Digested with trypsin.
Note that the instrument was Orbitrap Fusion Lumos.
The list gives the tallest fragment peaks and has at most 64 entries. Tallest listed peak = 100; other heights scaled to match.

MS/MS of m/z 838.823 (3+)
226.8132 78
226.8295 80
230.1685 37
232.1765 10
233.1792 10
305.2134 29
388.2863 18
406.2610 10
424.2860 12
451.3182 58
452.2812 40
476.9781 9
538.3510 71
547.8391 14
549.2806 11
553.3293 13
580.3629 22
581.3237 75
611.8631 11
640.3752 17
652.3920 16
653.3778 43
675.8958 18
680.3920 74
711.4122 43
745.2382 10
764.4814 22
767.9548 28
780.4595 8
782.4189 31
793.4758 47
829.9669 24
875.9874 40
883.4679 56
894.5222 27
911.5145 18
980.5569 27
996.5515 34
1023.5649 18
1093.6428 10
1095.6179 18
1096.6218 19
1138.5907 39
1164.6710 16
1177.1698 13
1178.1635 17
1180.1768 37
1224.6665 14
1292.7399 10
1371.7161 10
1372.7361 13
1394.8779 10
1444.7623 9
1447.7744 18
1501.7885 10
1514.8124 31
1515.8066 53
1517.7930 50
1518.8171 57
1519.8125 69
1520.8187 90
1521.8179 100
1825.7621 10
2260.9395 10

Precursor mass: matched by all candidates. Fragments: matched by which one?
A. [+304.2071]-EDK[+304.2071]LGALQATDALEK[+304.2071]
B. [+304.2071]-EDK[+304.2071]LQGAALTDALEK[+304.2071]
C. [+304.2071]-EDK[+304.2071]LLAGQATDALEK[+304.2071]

B - [+304.2071]-EDK[+304.2071]LQGAALTDALEK[+304.2071]. Ion types: b and y; matched: 11 for A, 16 for B and 9 for C.

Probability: 0.99
Peak assignments:
ion	m/z
cleaved tag	305.2134
a1	406.2610
y1	451.3182
b4(2+)	547.8391
b2	549.2806
y2	580.3629
b5(2+)	611.8631
b6(2+)	640.3752
b7(2+)	675.8958
b8(2+)	711.4122
y4	764.4814
b9(2+)	767.9548
b11(2+)	875.9874
b12(2+)	911.5145
y6	980.5569
b14-18(2+)	1023.5649
y7	1093.6428
y8	1164.6710
y10	1292.7399
Further peaks fit a co-eluting peptide: [+304.2071]-FEVLTEDSK[+304.2071], charge 2, m/z 838.47; its peaks: y2 538.3510, b2 581.3237, y3 653.3778, b3 680.3920, y4 782.4189, b4 793.4758, y5 883.4679, b5 894.5222, y6 996.5515, y7 1095.6179, b7 1138.5907, y8 1224.6665